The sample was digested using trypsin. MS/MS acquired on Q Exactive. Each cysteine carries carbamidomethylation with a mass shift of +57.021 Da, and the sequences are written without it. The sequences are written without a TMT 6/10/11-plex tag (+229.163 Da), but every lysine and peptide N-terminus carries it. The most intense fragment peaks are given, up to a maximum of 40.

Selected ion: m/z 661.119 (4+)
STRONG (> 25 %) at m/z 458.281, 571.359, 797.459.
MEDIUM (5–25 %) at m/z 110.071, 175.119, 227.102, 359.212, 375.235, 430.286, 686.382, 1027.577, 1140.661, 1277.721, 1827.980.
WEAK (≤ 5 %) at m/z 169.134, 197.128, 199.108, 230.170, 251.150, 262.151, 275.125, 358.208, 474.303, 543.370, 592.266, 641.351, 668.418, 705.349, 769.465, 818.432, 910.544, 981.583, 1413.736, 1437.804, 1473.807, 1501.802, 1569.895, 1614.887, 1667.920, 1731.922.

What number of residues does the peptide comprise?
Number of residues: 21.

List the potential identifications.
EVLPEIAVM[Oxidation]HHLIEVDPVLSR
Chance of being right: 0.99

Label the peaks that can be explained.
175.119  y(1)
262.151  y(2)
375.235  y(3)
474.303  y(4)
686.382  y(6)
1027.577  y(9)
1140.661  y(10)
1277.721  y(11)
1731.922  y(15)
359.212  b(1)
458.281  b(2)
571.359  b(3)
668.418  b(4)
797.459  b(5)
910.544  b(6)
981.583  b(7)
1501.802  b(11)
1614.887  b(12)
358.208  y(3)-17
1667.920  y(15)-64
1827.980  y(16)-17
1437.804  b(11)-64
430.286  a(2)
543.370  a(3)
769.465  a(5)
1473.807  a(11)
169.134  int PV-28
197.128  int PV
199.108  int PE-28
227.102  int PE
251.150  int HL
275.125  int HH
110.071  imm(H)
230.170  intact tag

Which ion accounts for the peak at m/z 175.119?
It is y(1) at m/z 175.119: the last residue (R), charge 1+.

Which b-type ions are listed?
b1, b2, b3, b4, b5, b6, b7, b11 and b12.

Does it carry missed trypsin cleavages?
Missed cleavages: none.